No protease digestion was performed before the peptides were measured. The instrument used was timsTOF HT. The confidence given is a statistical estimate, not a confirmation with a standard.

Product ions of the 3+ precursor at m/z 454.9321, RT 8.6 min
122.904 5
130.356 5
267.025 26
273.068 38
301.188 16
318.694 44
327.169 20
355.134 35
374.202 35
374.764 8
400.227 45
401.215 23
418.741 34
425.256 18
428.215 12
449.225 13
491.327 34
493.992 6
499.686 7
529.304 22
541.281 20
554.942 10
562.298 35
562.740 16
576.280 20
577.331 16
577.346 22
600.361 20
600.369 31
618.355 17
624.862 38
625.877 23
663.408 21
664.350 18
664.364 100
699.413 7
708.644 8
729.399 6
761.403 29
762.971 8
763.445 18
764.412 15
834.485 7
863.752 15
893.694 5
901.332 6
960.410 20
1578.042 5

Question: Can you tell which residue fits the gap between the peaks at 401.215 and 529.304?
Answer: Taking the difference yields 128.089, in agreement with lysine (K), residue mass 128.095.

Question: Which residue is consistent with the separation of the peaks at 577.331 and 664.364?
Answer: Difference 87.033, in line with serine (S) (residue mass 87.032).

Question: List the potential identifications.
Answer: {"NKTGKAVSYLGPK": "firm, 99%"}

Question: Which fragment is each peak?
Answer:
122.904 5 ?
130.356 5 ?
267.025 26 ?
273.068 38 ?
301.188 16 y3
318.694 44 ?
327.169 20 b3-NH3
355.134 35 ?
374.202 35 ?
374.764 8 ?
400.227 45 ?
401.215 23 b4
418.741 34 ?
425.256 18 ?
428.215 12 ?
449.225 13 ?
491.327 34 ?
493.992 6 ?
499.686 7 ?
529.304 22 b5
541.281 20 ?
554.942 10 ?
562.298 35 ?
562.740 16 ?
576.280 20 ?
577.331 16 y5
577.346 22 ?
600.361 20 ?
600.369 31 ?
618.355 17 ?
624.862 38 y12++
625.877 23 ?
663.408 21 ?
664.350 18 ?
664.364 100 y6
699.413 7 b7
708.644 8 ?
729.399 6 ?
761.403 29 ?
762.971 8 ?
763.445 18 y7
764.412 15 ?
834.485 7 y8
863.752 15 ?
893.694 5 ?
901.332 6 ?
960.410 20 ?
1578.042 5 ?

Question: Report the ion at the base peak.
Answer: m/z 664.364 is assigned as y6, that is, the last 6 residues (SYLGPK), charge 1+.